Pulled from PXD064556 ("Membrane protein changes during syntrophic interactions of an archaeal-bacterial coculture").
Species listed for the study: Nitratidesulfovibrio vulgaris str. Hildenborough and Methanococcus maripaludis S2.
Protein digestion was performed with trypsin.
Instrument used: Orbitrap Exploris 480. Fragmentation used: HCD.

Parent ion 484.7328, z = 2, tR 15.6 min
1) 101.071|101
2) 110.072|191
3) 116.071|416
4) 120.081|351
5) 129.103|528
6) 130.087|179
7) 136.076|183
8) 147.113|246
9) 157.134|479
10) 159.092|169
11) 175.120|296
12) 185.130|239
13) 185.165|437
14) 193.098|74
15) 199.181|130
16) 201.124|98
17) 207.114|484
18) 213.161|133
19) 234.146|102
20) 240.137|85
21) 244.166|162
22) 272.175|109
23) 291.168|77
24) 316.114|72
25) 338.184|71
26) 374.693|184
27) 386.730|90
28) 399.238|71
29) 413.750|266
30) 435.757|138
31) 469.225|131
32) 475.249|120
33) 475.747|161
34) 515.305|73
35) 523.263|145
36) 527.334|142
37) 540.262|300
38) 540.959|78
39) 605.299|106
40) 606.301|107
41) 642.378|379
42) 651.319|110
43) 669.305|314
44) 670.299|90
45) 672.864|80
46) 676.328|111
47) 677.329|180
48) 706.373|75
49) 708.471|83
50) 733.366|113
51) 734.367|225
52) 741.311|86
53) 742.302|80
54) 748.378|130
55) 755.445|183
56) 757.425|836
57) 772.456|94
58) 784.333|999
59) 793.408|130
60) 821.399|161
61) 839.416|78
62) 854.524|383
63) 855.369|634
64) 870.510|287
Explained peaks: 175.120 is y1 | 338.184 is y2 | 469.225 is y3 | 540.262 is y4 | 669.305 is y5 | 784.333 is y6 | 855.369 is y7 | 185.130 is b2 | 157.134 is a2 | 316.114 is int(ADE) | 136.076 is immonium Y
ID: LADEAMYR
ID confidence: 0.99
Elemental formula: C41H65N11O14S; Calculated monoisotopic mass: 967.4433 Da; Share of listed intensity explained: 28%; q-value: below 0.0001; Neutral mass: 967.451 Da; Order not shown by the fragments: none